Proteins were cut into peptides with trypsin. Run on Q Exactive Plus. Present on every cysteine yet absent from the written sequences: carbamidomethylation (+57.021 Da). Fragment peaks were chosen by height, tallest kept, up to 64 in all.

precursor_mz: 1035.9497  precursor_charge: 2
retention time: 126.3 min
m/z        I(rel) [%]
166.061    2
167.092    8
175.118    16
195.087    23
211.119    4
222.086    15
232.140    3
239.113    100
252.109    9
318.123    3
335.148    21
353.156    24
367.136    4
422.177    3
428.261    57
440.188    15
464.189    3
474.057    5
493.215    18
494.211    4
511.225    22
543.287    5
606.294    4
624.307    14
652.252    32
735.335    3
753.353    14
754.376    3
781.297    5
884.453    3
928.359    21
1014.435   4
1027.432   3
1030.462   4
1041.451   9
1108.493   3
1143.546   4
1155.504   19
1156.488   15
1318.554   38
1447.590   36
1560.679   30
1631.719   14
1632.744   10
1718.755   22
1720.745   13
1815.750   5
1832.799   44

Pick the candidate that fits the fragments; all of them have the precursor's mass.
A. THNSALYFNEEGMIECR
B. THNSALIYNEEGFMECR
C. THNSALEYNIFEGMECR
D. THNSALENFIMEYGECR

THNSALEYNIFEGMECR, candidate C. Matched b and y ions stand at 13 for A, 15 for B, 22 for C and 15 for D.

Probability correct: 0.99
Assignments: 175.118 (y1+) | 211.119 (a2+) | 239.113 (b2+) | 252.109 (int HN) | 318.123 (y2-NH3+) | 335.148 (y2+) | 353.156 (b3+) | 422.177 (b4-H2O+) | 440.188 (b4+) | 464.189 (y3+) | 493.215 (b5-H2O+) | 511.225 (b5+) | 606.294 (b6-H2O+) | 624.307 (b6+) | 652.252 (y5+) | 735.335 (b7-H2O+) | 753.353 (b7+) | 781.297 (y6+) | 928.359 (y7+) | 1027.432 (parent-NH3++) | 1030.462 (b9+) | 1041.451 (y8+) | 1143.546 (b10+) | 1155.504 (y9+) | 1318.554 (y10+) | 1447.590 (y11+) | 1560.679 (y12+) | 1631.719 (y13+) | 1718.755 (y14+) | 1815.750 (y15-NH3+) | 1832.799 (y15+)